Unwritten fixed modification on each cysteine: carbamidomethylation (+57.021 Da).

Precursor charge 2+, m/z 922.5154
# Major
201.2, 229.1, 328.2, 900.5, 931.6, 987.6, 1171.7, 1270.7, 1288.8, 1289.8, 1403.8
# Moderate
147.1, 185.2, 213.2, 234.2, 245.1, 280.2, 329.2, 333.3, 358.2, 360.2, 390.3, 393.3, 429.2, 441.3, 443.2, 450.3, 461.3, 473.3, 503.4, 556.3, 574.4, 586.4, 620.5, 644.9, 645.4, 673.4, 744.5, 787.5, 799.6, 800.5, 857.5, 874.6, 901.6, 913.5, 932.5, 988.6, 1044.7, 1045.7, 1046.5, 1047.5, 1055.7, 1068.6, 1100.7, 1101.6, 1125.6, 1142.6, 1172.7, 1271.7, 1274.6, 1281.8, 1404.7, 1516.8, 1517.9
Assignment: DIVLDPFIGSGQVAVVSK (99%)
Calculated monoisotopic mass: 1843.0091 Da; Share of listed intensity explained: 55%; Cleavages seen: 12 of 17; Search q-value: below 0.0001; Source protein: Type II methyltransferase (Nmar_1319, A9A2H6)
Peak labels: 147.1: y1, 201.2: a2, 229.1: b2, 234.2: y2, 328.2: b3, 333.3: y3, 441.3: b4, 503.4: y5, 556.3: b5, 644.9: y13²⁺, 787.5: y8, 800.5: b7, 857.5: y9-NH3, 874.6: y9, 931.6: y10, 932.5: y10 isotope, 1044.7: y11, 1045.7: y11 isotope, 1270.7: y13-H2O, 1288.8: y13, 1289.8: y13 isotope, 1403.8: y14, 1404.7: y14 isotope, 1516.8: y15, 1517.9: y15 isotope

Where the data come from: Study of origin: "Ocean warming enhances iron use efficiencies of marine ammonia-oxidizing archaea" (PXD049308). organism=Nitrosopumilus maritimus SCM1. Recorded for this sample: strain: SCM1; material: whole cells; medium: trace metal clean medium with 1 mM ammonia. Peptides were produced with trypsin as the protease. Data acquired on Orbitrap Fusion. MS2 resolution: low (0.5 m/z tolerance).